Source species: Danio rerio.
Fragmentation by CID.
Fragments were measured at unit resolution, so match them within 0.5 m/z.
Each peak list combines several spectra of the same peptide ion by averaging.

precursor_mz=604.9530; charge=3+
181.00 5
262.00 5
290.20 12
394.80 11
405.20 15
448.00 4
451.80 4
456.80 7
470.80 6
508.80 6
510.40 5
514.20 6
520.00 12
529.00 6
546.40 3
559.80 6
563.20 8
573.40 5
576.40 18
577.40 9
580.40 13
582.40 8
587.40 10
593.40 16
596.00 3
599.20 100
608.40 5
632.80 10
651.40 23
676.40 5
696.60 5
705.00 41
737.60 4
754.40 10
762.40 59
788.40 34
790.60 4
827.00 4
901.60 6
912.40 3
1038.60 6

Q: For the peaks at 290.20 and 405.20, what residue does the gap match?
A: The match is aspartate (D): gap 115.00, residue mass 115.03.

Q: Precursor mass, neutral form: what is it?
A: 1811.837 Da, from (m/z − 1.00728) × 3.

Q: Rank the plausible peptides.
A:
1) C[+57.0215]EDGSLIHIHAANYGR, probability 99%

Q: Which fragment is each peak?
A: 290.20 is b2 | 394.80 is y7++ | 405.20 is b3 | 456.80 is b8++ | 520.00 is y9++ | 576.40 is y10++ | 580.40 is y5 | 599.20 is precursor-H2O+++ | 608.40 is b11-H2O++ | 632.80 is y11++ | 651.40 is y6 | 676.40 is y12++ | 705.00 is y13++ | 762.40 is y14++ | 788.40 is y7 | 827.00 is y15++ | 901.60 is y8 | 912.40 is b8 | 1038.60 is y9

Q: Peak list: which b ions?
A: b2, b3 and b8.

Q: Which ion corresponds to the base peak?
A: What appears at m/z 599.20 is precursor-H2O+++, namely the whole peptide after loss of water.